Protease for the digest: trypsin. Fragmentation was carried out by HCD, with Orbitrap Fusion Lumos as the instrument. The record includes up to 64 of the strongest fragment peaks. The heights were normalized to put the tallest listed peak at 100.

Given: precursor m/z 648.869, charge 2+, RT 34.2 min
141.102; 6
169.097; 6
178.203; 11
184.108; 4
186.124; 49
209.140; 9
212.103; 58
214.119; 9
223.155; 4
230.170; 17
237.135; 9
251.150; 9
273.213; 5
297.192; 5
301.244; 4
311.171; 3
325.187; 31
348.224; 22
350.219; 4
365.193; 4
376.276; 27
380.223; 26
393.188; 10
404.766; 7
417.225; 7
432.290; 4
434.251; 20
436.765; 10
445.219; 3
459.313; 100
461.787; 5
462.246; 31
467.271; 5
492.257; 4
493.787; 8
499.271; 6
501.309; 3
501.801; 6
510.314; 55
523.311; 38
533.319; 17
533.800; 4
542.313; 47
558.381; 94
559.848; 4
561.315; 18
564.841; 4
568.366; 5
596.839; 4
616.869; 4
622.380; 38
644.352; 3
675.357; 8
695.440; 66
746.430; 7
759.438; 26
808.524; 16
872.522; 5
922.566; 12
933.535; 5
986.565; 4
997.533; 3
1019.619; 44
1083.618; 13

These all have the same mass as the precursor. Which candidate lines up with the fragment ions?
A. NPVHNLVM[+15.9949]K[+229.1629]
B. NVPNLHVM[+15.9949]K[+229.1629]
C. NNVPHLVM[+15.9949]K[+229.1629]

B = NVPNLHVM[+15.9949]K[+229.1629]. b and y ions matched in the spectrum: 8 for A, 14 for B and 6 for C.

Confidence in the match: 0.99
Fragment assignments: a2 186.124; b2 214.119; cleaved tag 230.170; b3 311.171; internal-PNL 325.187; y4-CH4SO++ 348.224; internal-LHV 350.219; internal-NLH 365.193; y1 376.276; y4++ 380.223; y5-CH4SO++ 404.766; y5++ 436.765; y2-CH4SO 459.313; y6-CH4SO++ 461.787; internal-PNLH 462.246; y6++ 493.787; y7-CH4SO++ 510.314; y2 523.311; y7-NH3++ 533.800; y7++ 542.313; y3-CH4SO 558.381; internal-PNLHV 561.315; prec-CH4SO++ 616.869; y3 622.380; b6 675.357; y4-CH4SO 695.440; y4 759.438; y5-CH4SO 808.524; y5 872.522; y6-CH4SO 922.566; y6 986.565; y7-CH4SO 1019.619; y7 1083.618